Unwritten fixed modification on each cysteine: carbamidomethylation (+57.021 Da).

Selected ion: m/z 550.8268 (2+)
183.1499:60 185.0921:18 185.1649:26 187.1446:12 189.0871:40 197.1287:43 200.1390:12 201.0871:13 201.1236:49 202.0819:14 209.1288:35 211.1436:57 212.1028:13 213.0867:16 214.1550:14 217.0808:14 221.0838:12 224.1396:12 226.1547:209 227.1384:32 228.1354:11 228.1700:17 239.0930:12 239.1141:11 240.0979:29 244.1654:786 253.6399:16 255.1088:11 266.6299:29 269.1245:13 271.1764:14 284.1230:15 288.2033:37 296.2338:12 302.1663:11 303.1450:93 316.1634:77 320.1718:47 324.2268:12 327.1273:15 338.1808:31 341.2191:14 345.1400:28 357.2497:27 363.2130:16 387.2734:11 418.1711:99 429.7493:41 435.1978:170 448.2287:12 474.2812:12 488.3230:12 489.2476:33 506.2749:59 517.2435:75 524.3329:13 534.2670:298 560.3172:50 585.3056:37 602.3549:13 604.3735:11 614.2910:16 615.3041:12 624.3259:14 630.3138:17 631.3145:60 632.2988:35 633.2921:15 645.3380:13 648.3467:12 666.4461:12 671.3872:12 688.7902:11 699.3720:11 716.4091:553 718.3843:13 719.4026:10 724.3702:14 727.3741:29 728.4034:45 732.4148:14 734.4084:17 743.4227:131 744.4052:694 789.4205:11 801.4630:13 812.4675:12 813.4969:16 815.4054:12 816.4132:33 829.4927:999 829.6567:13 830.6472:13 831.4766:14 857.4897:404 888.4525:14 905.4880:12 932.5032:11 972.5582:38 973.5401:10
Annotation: y2 244.1654 | y3 357.2497 | b2 320.1718 | b3 435.1978 | b4 534.2670 | b5 631.3145 | b5++ 316.1634 | b6 744.4052 | b7 857.4897 | y2-H2O 226.1547 | y2-NH3 227.1384 | b2-NH3 303.1450 | b3-NH3 418.1711 | b4-NH3 517.2435 | b5-NH3 614.2910 | b6-NH3 727.3741 | a4 506.2749 | a6 716.4091 | a7 829.4927 | int. PL-CO 183.1499 | int. VP 197.1287 | int. PL 211.1436 | int. PLL 324.2268
Rank 1: YRDVPLLPK - confident
Modified residues: none; Calculated mass: 1099.6390 Da; Precursor mass error: +0.1 ppm; Backbone bonds with an ion: 6 of 8; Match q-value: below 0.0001; Protein match: Cilia- and flagella-associated protein 53 (LMXM_23_1450, E9AWH7); Location: 475-483; Measured neutral mass: 1099.639 Da

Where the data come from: Sample source (organism): Leishmania mexicana MHOM/GT/2001/U1103. The sample: strain: MHOM/GT/2001/U1103 Cas9 T7; material: flagellar skeletons (axonemes) of promastigotes; genotype: parental (Cas9 T7); extract: detergent- and salt-insoluble flagellar skeleton fraction. Protease used: trypsin. Fragmentation by HCD; spectra measured on Q Exactive.